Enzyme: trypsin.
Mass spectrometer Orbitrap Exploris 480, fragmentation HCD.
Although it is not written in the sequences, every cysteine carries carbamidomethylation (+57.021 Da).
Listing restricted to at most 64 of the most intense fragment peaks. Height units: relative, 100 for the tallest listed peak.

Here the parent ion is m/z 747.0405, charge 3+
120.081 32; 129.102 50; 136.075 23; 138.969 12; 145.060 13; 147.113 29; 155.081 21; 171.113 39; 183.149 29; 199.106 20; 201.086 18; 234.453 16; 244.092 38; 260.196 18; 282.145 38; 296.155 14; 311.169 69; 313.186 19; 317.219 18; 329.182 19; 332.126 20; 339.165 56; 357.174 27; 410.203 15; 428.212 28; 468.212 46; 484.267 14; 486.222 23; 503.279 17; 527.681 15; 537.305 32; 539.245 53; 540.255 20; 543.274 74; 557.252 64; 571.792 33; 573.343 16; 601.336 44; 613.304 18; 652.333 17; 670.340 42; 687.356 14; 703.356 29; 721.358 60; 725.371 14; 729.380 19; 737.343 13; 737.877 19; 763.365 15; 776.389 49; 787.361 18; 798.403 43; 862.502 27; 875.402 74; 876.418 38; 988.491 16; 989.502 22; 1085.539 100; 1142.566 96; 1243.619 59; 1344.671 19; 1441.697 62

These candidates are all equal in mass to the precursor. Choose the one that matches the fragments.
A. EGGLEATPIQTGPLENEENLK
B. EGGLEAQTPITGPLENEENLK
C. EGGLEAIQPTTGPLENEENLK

It is C, EGGLEAIQPTTGPLENEENLK.

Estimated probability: 99%
Fragment annotation: y(1) (147.11), y(2) (260.20), y(4) (503.28), y(7) (875.40), y(8) (988.49), y(9) (1085.54), y(9)^2+ (543.27), y(10) (1142.57), y(10)^2+ (571.79), y(11) (1243.62), y(12) (1344.67), y(13) (1441.70), y(13)^2+ (721.36), b(3) (244.09), b(4) (357.17), b(5) (486.22), b(6) (557.25), b(7) (670.34), b(8) (798.40), y(1)-18 (129.10), y(11)-18^2+ (613.30), y(14)-18^2+ (776.39), y(18)-18^2+ (989.50), b(4)-18 (339.17), b(5)-18 (468.21), b(6)-18 (539.25), b(7)-18 (652.33), a(4) (329.18), internal GP (155.08), internal GL (171.11), internal PT (199.11), internal EA (201.09), internal AIQ (313.19), internal QPTT (428.21)